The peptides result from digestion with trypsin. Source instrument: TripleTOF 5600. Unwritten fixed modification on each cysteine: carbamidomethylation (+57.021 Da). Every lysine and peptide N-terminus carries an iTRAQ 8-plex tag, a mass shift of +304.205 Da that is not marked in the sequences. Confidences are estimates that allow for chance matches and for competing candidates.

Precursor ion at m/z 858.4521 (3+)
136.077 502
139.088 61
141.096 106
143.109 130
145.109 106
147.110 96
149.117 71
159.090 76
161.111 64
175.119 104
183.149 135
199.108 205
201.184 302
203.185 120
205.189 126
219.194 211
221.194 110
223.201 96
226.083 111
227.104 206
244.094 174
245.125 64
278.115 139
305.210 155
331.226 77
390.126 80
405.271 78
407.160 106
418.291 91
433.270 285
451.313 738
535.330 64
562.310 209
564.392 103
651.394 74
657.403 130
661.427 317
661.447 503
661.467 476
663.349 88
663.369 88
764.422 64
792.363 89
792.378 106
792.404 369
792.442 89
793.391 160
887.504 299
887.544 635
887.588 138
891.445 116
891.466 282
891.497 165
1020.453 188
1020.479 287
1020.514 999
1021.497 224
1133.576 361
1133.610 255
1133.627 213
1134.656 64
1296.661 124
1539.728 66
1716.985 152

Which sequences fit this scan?
QETEVELYNEFPEPIK (confidence 99%)

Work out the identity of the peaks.
mz,ion
451.313,y1
564.392,y2
661.447,y3
331.226,y3++
887.544,y5
891.497,y12++
433.270,b1
562.310,b2
663.369,b3
792.404,b4
891.466,b5
1020.514,b6
1133.610,b7
1296.661,b8
1539.728,b10
405.271,a1
245.125,int. FP
136.077,imm Y
305.210,cleaved tag

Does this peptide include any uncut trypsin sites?
It has none.